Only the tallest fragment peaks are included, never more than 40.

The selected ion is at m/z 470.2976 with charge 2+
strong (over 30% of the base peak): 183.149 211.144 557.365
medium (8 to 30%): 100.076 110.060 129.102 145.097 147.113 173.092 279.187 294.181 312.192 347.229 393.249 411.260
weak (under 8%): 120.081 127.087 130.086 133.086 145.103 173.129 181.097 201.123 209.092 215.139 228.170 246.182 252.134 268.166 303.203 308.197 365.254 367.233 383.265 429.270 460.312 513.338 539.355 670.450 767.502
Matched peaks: y1 at 147.11, y2 at 246.18, y3 at 347.23, y4 at 460.31, y5 at 557.37, y5^2 at 279.19, y6 at 670.45, y7 at 767.50, b2 at 173.09, y1-H2O at 129.10, y1-NH3 at 130.09, y2-H2O at 228.17, y5-H2O at 539.36, b3-H2O at 252.13, a2 at 145.10, int TV-CO at 173.13, int PI-CO at 183.15, int TV at 201.12, int PI at 211.14, int IT at 215.14, int TPI-H2O at 294.18, int PIP at 308.20, int TPI at 312.19, int PITV at 411.26
Top candidate: ATPIPITVK
Probability correct: 99%
Lower-ranked matches: none found
Explained intensity: 83%
Bonds covered: 7 of 8
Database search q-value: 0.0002
Protein: Desmoglein-2 (Dsg2, O55111)
Protein's organism: Mus musculus
Measured neutral mass: 938.581 Da
Order not fixed by the main ion series: A1-T2

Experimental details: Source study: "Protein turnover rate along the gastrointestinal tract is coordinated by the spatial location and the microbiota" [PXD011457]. The sample was obtained from Mus musculus. Experimental condition: treatment: germ-free. Digestion enzyme: trypsin. Peptides were fragmented with HCD.